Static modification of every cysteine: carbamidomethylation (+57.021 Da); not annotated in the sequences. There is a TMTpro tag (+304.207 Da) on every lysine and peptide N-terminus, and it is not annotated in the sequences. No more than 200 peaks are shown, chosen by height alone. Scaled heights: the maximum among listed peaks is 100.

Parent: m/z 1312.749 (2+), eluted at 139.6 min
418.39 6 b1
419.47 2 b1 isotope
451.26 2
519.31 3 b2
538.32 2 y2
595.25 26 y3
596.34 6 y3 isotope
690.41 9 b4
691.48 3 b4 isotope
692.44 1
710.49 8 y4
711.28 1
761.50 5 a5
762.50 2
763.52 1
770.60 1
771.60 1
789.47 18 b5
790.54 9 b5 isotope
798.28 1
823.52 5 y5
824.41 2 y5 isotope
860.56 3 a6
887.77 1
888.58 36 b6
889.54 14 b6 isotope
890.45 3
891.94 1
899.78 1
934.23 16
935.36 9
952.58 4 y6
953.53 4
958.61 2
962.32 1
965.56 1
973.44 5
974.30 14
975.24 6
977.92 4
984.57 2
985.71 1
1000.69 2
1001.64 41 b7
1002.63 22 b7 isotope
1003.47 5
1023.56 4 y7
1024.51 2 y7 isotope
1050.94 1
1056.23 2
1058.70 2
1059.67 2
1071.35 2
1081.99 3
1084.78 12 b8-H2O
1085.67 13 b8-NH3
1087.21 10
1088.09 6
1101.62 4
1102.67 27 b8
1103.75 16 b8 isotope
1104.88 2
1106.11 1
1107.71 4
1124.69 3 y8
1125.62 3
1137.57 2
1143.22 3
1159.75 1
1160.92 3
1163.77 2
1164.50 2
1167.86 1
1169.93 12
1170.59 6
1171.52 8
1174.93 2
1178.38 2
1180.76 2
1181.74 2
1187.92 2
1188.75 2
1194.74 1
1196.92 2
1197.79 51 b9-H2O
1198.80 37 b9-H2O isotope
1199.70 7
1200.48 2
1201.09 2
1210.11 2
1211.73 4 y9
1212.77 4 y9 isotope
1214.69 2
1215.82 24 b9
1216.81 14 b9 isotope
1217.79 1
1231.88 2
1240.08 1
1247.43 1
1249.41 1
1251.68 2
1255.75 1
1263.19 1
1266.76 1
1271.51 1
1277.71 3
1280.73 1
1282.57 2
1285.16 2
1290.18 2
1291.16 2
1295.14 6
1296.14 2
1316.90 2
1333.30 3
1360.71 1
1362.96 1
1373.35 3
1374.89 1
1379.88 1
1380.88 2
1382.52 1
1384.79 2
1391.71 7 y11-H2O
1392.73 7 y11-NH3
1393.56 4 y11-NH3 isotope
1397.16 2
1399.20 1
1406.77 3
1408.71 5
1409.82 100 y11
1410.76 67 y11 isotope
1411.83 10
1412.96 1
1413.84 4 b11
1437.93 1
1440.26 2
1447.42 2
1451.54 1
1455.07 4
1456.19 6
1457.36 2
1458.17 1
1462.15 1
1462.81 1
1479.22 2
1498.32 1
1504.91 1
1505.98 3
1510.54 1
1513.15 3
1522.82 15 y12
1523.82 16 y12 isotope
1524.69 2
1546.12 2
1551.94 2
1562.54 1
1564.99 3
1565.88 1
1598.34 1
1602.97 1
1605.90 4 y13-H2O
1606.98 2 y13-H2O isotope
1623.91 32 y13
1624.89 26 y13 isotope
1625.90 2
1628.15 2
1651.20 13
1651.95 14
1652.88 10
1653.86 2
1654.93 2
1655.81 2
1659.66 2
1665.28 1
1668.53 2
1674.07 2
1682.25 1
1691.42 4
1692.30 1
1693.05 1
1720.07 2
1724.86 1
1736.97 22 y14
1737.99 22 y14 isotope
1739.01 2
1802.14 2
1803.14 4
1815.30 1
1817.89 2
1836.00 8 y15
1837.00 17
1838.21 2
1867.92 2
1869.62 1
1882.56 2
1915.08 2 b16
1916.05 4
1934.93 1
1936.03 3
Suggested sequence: ITGNVVITLPTSTAELDGSK
ID confidence: 99%
PTMs: only the fixed ones | Chemical formula: C103[13C]14H200N24[15N]4O38 | Source protein: Dyslexia-associated protein KIAA0319-like protein (KIAA0319L, Q8IZA0) | Species: Homo sapiens | Order taken from the database: G3-N4, P10-T11, S19-K20

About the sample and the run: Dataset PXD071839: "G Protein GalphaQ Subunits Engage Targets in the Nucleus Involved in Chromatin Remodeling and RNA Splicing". This one is from Homo sapiens. Experimental condition: strain: HEK293A; material: cells; extract: streptavidin pulldown of biotinylated proteins; multiplexed conditions: Galphaq(Q209L)-TurboID, Galphaq(wild type)-TurboID, TurboID-CaaX control. Proteolysis: trypsin. Note that the data were acquired on Orbitrap Fusion with CID fragmentation. Expect fragment mass errors of up to 0.5 m/z.